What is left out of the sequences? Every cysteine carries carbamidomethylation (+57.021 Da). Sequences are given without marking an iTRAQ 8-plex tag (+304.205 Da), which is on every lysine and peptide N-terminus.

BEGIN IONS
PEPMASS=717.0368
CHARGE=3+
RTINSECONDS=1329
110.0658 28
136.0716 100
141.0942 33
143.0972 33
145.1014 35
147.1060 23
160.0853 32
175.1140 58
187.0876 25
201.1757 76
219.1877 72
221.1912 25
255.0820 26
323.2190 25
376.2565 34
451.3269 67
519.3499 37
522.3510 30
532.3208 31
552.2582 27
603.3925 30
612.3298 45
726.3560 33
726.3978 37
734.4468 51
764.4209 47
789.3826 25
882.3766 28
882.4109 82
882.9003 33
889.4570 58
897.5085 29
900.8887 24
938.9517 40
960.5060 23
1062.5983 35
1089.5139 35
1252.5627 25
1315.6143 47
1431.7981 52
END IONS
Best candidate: TLQSYYEAYNSNVHR
Conf.: 90%
Modifications: only the fixed ones
Calculated monoisotopic mass: 2148.0543 Da
Matched intensity: 16%
Cleavages seen: 6 of 14
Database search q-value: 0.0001
Order taken from the database: T1-L2, Q3-S4, E7-Y9, S11-R15
Peaks accounted for: 519.3499 = b2 | 612.3298 = y5 | 726.3560 = y6 | 734.4468 = b4 | 897.5085 = b5 | 1089.5139 = y9 | 1252.5627 = y10

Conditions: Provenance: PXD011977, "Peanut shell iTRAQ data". The sample was sourced from Arachis hypogaea. Sample details: run type: fraction series; material: shell; extract: high-pH reversed-phase peptide fraction; itraq channels: mixed treatment conditions. Digestion was done with trypsin. Mass spectrometer: TripleTOF 5600.